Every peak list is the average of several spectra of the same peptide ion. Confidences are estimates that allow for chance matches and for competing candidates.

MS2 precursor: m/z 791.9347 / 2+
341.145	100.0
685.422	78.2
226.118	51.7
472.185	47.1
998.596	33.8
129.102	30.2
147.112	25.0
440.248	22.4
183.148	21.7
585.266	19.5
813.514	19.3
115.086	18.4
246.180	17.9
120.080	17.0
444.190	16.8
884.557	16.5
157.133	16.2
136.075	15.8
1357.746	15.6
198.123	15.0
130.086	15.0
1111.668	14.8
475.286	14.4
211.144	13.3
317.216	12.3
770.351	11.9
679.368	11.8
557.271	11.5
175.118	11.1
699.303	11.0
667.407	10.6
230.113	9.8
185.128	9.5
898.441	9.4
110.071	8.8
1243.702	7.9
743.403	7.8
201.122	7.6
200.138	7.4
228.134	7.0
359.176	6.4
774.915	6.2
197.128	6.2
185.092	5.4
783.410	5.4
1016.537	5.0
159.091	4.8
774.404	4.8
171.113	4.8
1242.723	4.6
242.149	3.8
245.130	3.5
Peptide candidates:
#1 PQDMINAKPISAAVK, near certain
PTMs: none; Theoretical neutral mass: 1581.8549 Da; Share of listed intensity explained: 84%; Backbone bonds with an ion: 12 of 14; Order taken from the database: P9-I10, S11-A12
Assigned peaks: 147.112 y1, 246.180 y2, 317.216 y3, 475.286 y5, 685.422 y7, 813.514 y8, 884.557 y9, 998.596 y10, 1111.668 y11, 1242.723 y12, 1357.746 y13, 679.368 y13^2, 743.403 y14^2, 226.118 b2, 341.145 b3, 472.185 b4, 585.266 b5, 699.303 b6, 770.351 b7, 898.441 b8, 129.102 y1-H2O, 130.086 y1-NH3, 667.407 y7-H2O, 198.123 a2, 444.190 a4, 557.271 a5, 783.410 parent-NH3^2, 171.113 internal AV, 183.148 internal PI-CO, 200.138 internal AK, 201.122 internal IS, 211.144 internal PI, 228.134 internal IN, 230.113 internal SAA, 242.149 internal AAV, 245.130 internal MI, 359.176 internal MIN, 440.248 internal PISAA

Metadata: This one is from Escherichia coli. Peptide fragmentation: HCD.